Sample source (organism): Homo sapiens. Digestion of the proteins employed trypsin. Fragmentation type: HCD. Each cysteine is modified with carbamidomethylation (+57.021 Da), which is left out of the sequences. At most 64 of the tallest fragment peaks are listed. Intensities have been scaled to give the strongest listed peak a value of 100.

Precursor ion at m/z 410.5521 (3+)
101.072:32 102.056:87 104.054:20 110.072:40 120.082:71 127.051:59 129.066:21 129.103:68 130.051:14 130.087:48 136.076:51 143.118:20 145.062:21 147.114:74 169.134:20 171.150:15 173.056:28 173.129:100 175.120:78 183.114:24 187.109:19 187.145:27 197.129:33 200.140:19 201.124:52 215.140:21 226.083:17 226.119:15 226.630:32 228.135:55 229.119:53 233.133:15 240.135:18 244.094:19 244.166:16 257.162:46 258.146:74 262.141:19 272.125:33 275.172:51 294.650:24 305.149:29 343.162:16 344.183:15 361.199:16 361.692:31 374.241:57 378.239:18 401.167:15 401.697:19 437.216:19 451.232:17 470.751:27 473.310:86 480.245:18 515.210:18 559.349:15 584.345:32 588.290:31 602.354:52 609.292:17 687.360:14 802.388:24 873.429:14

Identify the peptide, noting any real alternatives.
GDVENIEVVQK
Chance of being right: 99%
Other candidates: none close

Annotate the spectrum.
101.072 is immonium Q, 102.056 is immonium E, 129.103 is y1-H2O, 130.087 is y1-NH3, 145.062 is a2, 147.114 is y1, 173.056 is b2, 257.162 is y2-H2O, 258.146 is y2-NH3, 272.125 is b3, 275.172 is y2, 343.162 is int. VEN, 374.241 is y3, 401.167 is b4, 473.310 is y4, 515.210 is b5, 584.345 is y5-H2O, 602.354 is y5

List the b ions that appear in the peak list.
b2, b3, b4 and b5.

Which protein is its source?
Leucine-rich PPR motif-containing protein, mitochondrial (LRPPRC, P42704), residues 1153 to 1163.

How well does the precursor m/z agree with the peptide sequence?
Expected m/z 410.5506; deviation +3.7 ppm.

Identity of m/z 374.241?
m/z 374.241, ion y3, the last 3 residues (VQK), charge 1+.